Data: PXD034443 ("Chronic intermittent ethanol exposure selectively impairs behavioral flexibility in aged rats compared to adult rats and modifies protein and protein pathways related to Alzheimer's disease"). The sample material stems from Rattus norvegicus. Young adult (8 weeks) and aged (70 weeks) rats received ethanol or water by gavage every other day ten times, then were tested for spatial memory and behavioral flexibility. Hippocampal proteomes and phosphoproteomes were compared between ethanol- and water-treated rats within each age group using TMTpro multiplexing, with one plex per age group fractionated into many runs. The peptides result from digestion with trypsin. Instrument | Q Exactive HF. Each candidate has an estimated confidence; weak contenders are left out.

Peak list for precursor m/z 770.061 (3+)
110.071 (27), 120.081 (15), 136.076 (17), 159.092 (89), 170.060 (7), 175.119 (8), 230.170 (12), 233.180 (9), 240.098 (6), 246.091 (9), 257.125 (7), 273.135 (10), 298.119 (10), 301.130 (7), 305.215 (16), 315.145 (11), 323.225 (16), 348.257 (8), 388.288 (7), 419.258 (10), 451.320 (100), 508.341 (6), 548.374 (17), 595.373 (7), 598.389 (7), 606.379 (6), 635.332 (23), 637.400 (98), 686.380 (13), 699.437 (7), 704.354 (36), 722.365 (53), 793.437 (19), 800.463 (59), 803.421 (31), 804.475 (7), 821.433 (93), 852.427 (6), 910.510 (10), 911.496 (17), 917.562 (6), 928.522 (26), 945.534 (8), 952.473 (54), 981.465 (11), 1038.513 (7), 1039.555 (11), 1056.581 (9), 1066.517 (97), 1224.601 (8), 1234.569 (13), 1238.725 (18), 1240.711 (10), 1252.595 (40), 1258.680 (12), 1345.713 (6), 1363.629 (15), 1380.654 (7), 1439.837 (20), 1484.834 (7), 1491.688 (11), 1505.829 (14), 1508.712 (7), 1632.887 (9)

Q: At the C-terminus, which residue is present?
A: Lysine, K.

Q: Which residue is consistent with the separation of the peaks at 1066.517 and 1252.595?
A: The match is tryptophan (W): gap 186.078, residue mass 186.079.

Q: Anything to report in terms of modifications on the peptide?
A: Yes. On the peptide: a TMTpro tag on the N-terminus and a TMTpro tag on K13.

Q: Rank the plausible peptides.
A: (+304.21)-NSESVMNWQQYWK(+304.21)
How sure: 0.99

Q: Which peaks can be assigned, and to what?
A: {"136.076": "Imm-Y", "159.092": "Imm-W", "246.091": "internal-MN", "257.125": "internal-QQ", "273.135": "internal-NW-CO", "301.130": "internal-NW", "305.215": "cleaved tag", "315.145": "internal-WQ", "419.258": "b1", "451.320": "y1", "635.332": "b3", "637.400": "y2", "704.354": "b4-H2O", "722.365": "b4", "793.437": "a5", "800.463": "y3", "803.421": "b5-H2O", "821.433": "b5", "910.510": "y4-H2O", "911.496": "y4-NH3", "928.522": "y4", "952.473": "b6", "1039.555": "y5-NH3", "1056.581": "y5", "1066.517": "b7", "1224.601": "a8", "1252.595": "b8", "1363.629": "b9-NH3", "1380.654": "b9", "1491.688": "b10-NH3", "1508.712": "b10"}

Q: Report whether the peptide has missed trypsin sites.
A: None present.

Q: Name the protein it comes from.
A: Calcium-activated potassium channel subunit beta-4 (Kcnmb4, Q9ESK8), residues 126 to 138.

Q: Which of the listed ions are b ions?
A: b1, b3, b4, b5, b6, b7, b8, b9 and b10.

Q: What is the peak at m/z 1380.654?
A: For m/z 1380.654, the assignment is b9: the first 9 residues (NSESVMNWQ), charge 1+.